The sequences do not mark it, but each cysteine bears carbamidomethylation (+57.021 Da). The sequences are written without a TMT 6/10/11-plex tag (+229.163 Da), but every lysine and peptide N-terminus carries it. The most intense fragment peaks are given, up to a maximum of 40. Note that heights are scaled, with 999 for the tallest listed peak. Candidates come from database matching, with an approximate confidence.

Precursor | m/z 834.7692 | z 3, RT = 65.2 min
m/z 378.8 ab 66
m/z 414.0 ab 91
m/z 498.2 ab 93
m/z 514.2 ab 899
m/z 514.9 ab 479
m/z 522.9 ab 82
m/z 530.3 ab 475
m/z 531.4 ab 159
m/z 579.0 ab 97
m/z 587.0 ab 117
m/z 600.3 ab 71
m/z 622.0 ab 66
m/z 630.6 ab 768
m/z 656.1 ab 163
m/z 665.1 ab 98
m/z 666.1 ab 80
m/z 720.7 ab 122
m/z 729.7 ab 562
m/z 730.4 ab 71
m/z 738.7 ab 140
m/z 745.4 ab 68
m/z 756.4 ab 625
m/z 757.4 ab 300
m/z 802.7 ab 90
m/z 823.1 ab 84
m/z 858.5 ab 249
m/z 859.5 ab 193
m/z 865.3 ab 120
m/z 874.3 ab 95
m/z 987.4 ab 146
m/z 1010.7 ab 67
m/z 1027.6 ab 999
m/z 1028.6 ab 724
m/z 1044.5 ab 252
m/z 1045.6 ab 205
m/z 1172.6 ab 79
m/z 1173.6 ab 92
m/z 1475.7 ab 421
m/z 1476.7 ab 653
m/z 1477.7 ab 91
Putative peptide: MQAGQISVQSSEPSSPEPGK
Reliability: 0.90
Other possibilities: n/a
Modifications: only the fixed ones
Elemental formula: C100[13C]8H178N26[15N]2O37S
Intensity explained: 75%
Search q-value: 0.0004
Source protein: Zinc finger E-box-binding homeobox 1 (ZEB1, P37275)
Residues: 632-651
Taxon: Homo sapiens
Fragment matches: 378.8 (y5 2+), 514.2 (y8 2+), 522.9 (b8 2+), 530.3 (y3), 531.4 (y3 M+1), 579.0 (y9 2+), 587.0 (b9 2+), 600.3 (b4-NH3), 630.6 (b10 2+), 729.7 (y12 2+ or b12-H2O 2+), 738.7 (b12 2+), 745.4 (b5), 756.4 (y5), 757.4 (y5 M+1), 823.1 (y14 2+), 858.5 (b6), 874.3 (b15 2+), 987.4 (b17 2+), 1027.6 (y8), 1028.6 (y8 M+1), 1044.5 (b8), 1045.6 (b8 M+1), 1172.6 (b9), 1475.7 (b12)

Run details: Derived from Homo sapiens. Sample conditions: run type: fraction series; strain: Jurkat; material: cells; health: T-cell acute lymphoblastic leukemia cell line; time: 4 hours; tmt channels: vehicle (DMSO) x3, ALV1 1 µM, ALV2 1 µM; fraction: 2. Protease for the digest: trypsin. Recorded with CID fragmentation (instrument: Orbitrap Fusion Lumos). MS2 resolution: low (0.5 m/z tolerance).